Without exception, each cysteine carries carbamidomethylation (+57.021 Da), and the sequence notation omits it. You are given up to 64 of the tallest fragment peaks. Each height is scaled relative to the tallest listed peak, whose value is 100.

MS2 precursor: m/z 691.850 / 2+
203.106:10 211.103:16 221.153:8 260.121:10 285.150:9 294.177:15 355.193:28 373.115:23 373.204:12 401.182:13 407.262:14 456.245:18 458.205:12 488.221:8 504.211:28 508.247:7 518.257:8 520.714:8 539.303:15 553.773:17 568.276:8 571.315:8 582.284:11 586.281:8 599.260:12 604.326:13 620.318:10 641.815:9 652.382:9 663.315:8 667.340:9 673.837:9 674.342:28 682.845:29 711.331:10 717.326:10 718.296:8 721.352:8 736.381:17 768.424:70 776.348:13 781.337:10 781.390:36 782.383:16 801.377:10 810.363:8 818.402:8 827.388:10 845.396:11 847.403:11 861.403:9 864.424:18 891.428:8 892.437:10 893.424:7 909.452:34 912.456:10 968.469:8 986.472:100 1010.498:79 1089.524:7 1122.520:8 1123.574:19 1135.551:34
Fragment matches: 294.18 = y2, 407.26 = y3, 667.34 = y5, 781.39 = y6, 909.45 = y7, 1010.50 = y8, 1123.57 = y9, 260.12 = b3, 373.20 = b4, 845.40 = b8, 1089.52 = b10, 891.43 = y7-H2O, 892.44 = y7-NH3, 553.77 = y9-NH3^2+, 355.19 = b4-H2O, 456.25 = b5-H2O, 827.39 = b8-H2O, 682.85 = precursor-H2O^2+
Putative peptide: TGTLTQNEMIFK
Confidence in the match: confident
Lower-ranked matches: -
Calculated mass: 1381.6912 Da
Share of listed intensity explained: 34%
Cleavages seen: 8 of 11
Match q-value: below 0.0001

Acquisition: Species sampled: Homo sapiens. Sample conditions: material: esophagogastric junction tissue. Digestion was done with trypsin. Instrument of acquisition: autoflex.